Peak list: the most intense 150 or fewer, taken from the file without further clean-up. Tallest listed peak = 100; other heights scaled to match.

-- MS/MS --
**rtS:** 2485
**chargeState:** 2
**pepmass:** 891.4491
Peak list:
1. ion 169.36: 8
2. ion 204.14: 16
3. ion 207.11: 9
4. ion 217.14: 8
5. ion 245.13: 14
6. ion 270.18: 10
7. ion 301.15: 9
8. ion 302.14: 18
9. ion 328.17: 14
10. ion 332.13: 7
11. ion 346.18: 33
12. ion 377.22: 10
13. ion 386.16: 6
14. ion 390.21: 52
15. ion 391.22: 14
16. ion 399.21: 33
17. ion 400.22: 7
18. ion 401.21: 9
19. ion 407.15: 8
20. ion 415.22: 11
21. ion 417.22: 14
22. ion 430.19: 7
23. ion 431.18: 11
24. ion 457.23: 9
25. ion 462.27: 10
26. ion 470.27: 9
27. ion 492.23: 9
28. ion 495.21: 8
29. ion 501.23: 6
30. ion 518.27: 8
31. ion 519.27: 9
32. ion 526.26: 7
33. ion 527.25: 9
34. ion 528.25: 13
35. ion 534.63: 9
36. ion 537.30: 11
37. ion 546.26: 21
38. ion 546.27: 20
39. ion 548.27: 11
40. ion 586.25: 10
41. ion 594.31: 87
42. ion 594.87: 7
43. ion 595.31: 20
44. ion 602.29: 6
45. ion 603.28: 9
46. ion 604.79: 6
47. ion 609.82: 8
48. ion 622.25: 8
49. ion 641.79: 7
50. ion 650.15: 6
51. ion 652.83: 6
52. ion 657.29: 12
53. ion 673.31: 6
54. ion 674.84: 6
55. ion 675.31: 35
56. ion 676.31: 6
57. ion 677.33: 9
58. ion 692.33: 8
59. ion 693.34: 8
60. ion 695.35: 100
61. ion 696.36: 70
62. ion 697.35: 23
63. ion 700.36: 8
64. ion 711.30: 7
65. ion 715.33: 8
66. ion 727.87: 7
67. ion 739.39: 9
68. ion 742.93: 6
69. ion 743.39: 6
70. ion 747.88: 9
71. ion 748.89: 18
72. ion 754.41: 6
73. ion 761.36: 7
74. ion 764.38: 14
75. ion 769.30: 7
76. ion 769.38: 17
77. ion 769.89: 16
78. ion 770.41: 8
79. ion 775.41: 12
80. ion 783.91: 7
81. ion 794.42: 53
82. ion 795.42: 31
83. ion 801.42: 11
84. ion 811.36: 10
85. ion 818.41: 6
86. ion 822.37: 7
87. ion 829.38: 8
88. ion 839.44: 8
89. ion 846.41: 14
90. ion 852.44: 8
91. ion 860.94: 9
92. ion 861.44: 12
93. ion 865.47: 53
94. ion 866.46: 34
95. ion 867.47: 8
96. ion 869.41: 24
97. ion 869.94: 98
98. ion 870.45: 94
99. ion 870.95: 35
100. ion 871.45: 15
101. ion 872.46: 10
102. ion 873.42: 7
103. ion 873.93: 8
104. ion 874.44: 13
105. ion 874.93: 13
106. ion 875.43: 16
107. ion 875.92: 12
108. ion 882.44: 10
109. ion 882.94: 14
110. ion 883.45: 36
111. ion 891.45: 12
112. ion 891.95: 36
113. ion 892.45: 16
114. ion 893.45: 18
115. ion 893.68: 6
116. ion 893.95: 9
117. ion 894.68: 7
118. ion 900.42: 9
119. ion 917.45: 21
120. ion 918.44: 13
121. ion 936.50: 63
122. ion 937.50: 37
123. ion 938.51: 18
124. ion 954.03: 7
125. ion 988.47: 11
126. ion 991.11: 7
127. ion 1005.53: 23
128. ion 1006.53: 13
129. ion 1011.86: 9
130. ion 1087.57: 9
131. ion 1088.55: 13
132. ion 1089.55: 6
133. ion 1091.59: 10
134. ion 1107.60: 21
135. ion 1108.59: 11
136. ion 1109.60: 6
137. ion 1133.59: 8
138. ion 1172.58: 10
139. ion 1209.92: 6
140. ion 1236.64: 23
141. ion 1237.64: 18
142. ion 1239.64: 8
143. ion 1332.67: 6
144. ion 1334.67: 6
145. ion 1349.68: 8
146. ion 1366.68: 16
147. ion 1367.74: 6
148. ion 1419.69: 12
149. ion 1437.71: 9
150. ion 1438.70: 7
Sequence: MLTAEEK[Carbamyl]AAVTGFWGK [fairly high]
Calculated monoisotopic mass: 1780.8818 Da
Share of listed intensity explained: 46%
Bond coverage: 13 of 15
Observed mass: 1780.884 Da
Residues whose order the peaks leave open: M1-L2, G12-F13
Peak annotations:
204.14 → y2
217.14 → a2
245.13 → b2
301.15 → internal EK[Carbamyl]
302.14 → internal TAE
328.17 → b3-H2O
346.18 → b3
390.21 → y3
391.22 → y3 isotope
399.21 → b4-H2O
415.22 → internal LTAE
417.22 → b4
492.23 → internal TGFW
501.23 → internal AEEK[Carbamyl]
518.27 → a5
519.27 → y4-H2O
528.25 → b5-H2O
546.26 → b5
594.31 → y5
595.31 → y5 isotope
609.82 → y11-H2O^2+
657.29 → b6-H2O
674.84 → y12-NH3^2+
675.31 → b6
695.35 → y6
696.36 → y6 isotope
769.38 → y14^2+
794.42 → y7
795.42 → y7 isotope
818.41 → b15^2+
829.38 → b7-NH3
846.41 → b7
865.47 → y8
866.46 → y8 isotope
867.47 → y8 2nd isotope
882.44 → precursor-H2O^2+
882.94 → precursor-NH3^2+
900.42 → b8-NH3
917.45 → b8
936.50 → y9
937.50 → y9 isotope
938.51 → y9 2nd isotope
1107.60 → y10
1236.64 → y11
1419.69 → y13-NH3

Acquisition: Material from Ovis aries was analysed. For digestion, trypsin was used. MS/MS acquired on timsTOF Pro.